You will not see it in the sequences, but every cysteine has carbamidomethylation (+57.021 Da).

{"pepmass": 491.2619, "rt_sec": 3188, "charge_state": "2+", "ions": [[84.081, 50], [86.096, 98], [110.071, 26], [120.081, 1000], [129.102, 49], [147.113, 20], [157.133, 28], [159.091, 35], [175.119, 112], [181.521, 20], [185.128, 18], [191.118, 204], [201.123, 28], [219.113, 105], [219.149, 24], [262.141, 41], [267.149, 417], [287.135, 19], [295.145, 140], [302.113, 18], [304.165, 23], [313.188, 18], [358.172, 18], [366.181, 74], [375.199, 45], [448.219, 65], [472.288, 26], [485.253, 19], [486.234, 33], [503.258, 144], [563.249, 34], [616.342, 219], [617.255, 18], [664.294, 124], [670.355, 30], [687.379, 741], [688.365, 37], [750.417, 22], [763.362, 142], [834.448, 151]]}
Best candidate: FFALQAER
Chance of being right: 0.99
Calculated mass: 980.5080 Da | Precursor mass error: +1.3 ppm | Bonds covered: 7 of 7 | Source protein: Cell-cycle-control protein (Translation regulation), putative (TGME49_320430, A0A125YY09) | Location: 937-944 | Stretches of unproven order: none
Interpreted peaks:
- 86.096: immonium L/I
- 120.081: immonium F
- 157.133: internal-AL-CO
- 175.119: y1
- 185.128: internal-AL
- 191.118: internal-FA-CO
- 219.113: internal-FA
- 267.149: a2
- 287.135: y2-NH3
- 295.145: b2
- 304.165: y2
- 313.188: internal-ALQ
- 358.172: y3-NH3
- 366.181: b3
- 375.199: y3
- 486.234: y4-NH3
- 503.258: y4
- 616.342: y5
- 670.355: y6-NH3
- 687.379: y6
- 834.448: y7

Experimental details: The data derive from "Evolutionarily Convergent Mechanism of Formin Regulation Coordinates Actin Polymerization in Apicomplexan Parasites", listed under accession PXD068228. The material is from Toxoplasma gondii ME49. The study asks how formin 1 (FRM1) in Toxoplasma gondii is positioned at the parasite apex and regulated during the switch from intracellular replication to motility. Proteins bound to beads, likely co-purifying with FRM1, were identified by mass spectrometry; this revealed a complex with a protein methyltransferase. Experimental condition: strain: ME49; extract: in-gel tryptic digest. Peptides were generated by digestion with trypsin. MS instrument: Orbitrap Eclipse.